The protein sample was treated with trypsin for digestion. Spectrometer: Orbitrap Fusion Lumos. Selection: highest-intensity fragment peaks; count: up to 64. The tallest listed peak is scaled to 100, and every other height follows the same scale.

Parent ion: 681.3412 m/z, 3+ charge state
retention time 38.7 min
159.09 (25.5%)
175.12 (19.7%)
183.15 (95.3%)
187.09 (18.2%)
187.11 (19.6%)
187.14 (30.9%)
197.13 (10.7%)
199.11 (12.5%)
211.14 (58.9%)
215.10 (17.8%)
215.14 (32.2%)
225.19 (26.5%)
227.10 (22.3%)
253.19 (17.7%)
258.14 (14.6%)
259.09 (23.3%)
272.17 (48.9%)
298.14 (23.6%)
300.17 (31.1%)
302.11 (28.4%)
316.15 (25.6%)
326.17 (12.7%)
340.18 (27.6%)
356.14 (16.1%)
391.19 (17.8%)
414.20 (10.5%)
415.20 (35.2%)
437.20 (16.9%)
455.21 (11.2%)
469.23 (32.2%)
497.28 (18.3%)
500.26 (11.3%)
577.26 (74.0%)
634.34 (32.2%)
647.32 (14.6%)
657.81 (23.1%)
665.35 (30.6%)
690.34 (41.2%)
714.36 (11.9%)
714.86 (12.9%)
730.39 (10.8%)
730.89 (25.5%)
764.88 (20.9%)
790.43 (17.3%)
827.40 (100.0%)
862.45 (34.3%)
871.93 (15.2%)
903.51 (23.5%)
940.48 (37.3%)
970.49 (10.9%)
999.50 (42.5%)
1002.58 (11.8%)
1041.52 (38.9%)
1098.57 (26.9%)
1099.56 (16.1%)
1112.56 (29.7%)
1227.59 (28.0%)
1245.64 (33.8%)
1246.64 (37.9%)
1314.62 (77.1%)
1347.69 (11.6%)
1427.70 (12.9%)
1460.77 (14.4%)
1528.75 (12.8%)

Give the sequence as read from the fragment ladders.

The precursor at m/z 681.3412, charge 3+, has a neutral mass of 2041.002 Da.

y series, C-terminal end first, starting from the mass of water plus a proton (19.018):
y1 175.12: +156.10 = R
y3 391.19: +216.07 = a gap that may be D + T, or E + S (this step gives no order)
y? 577.26: +186.07 = a gap that may be W, or A + D, or E + G (this step gives no order)
y? 690.34: +113.08 = L/I
y? 827.40: +137.06 = H
y? 940.48: +113.08 = L/I
y? 1041.52: +101.04 = T
y? 1112.56: +71.04 = A
y? 1227.59: +115.03 = D
y? 1314.62: +87.03 = S
y? 1427.70: +113.08 = L/I
y? 1528.75: +101.05 = T
How far from the last y ion to MH+? 513.26 = a gap that this step does not resolve

b series (read from the N-terminus; start 1.007, a proton):
b2 300.17: +299.16 = a gap that may be L/I + W (this step gives no order)
b3 415.20: +115.03 = D

b 415.20 plus y 1528.75 differs from the neutral mass plus two protons by 99.07 = V

These singly charged ions give only part of the sequence: [299.16]DVTLSDATLHL[186.07][216.07]R. Each L may be isoleucine.

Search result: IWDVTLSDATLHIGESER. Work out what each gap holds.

299.16: IW, 299.163 by calculation
186.07: GE, 186.064 by calculation
216.07: SE, 216.075 by calculation
Whole peptide: calculated 2041.012 Da, measured 2041.002.

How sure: confident, 99%
Fragment assignments: immonium W at 159.09, y1 at 175.12, internal DV-CO at 187.11, internal TL-CO at 187.14, internal TL-H2O at 197.13, internal DV at 215.10, internal TL at 215.14, a2 at 272.17, internal DVT-H2O at 298.14, b2 at 300.17, internal WD at 302.11, internal DVT at 316.15, y3 at 391.19, y7^2 at 414.20, b3 at 415.20, y5 at 577.26, y12^2 at 657.81, y6 at 690.34, y13^2 at 714.36, y13^2 isotope at 714.86, y14^2 at 764.88, y7 at 827.40, y16^2 at 871.93, y8 at 940.48, y9 at 1041.52, y10 at 1112.56, y11 at 1227.59, y12 at 1314.62, y13 at 1427.70, y14 at 1528.75